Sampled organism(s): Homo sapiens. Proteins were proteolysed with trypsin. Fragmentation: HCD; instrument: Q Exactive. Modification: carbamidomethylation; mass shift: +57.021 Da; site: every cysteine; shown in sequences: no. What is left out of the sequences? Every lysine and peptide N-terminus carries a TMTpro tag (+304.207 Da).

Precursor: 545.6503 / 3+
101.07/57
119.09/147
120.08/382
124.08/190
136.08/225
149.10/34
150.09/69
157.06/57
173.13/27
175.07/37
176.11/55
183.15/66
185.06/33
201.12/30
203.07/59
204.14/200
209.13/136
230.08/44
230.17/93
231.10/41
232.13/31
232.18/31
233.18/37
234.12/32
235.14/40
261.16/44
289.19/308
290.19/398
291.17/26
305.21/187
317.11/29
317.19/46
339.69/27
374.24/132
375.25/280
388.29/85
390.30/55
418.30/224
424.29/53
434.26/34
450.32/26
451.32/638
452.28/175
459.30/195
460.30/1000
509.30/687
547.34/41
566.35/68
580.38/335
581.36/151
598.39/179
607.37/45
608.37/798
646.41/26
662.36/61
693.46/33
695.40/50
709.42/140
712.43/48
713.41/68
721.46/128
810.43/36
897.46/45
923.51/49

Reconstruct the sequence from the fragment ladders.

Since the precursor at m/z 545.6503 has charge 3+, its neutral mass is 1633.929 Da.

The y ladder begins at 19.018 (water plus a proton) and is read from the C-terminus:
y1 451.32: +432.30 = K(+304.21)
y2 598.39: +147.07 = F
y3 712.43: +114.04 = N
The last y ion falls 922.51 short of MH+, which corresponds to an unassigned stretch

For the b series, read from the N-terminus and start from a proton (1.007):
b1 452.28: +451.27 = F with the terminal +304.21
b2 509.30: +57.02 = G
b3 608.37: +99.07 = V
b4 721.46: +113.09 = L/I
b6 923.51: +202.05 = perhaps D + S (order unknown)
Delta mass, final b ion to full peptide (MH+ minus water): 693.42 = an unassigned stretch

Partial sequence: FGVL<gap 202.05>NFK. L = Leu or Ile.

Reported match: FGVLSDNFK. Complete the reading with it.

SD accounts for the 202.05 gap (calc. 202.059).
Whole peptide: calculated 1633.932 Da, measured 1633.929.

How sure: 99%
Fragment matches: 120.08 imm(F); 173.13 int(LS-CO); 175.07 int(SD-CO); 185.06 int(SD-H2O); 201.12 int(LS); 203.07 int(SD); 230.08 int(DN); 305.21 whole tag; 317.11 int(SDN); 424.29 a(1); 451.32 y(1); 452.28 b(1); 509.30 b(2); 580.38 a(3); 581.36 y(2)-NH3; 598.39 y(2); 608.37 b(3); 693.46 a(4); 695.40 y(3)-NH3; 712.43 y(3); 721.46 b(4); 810.43 y(4)-NH3; 897.46 y(5)-NH3; 923.51 b(6)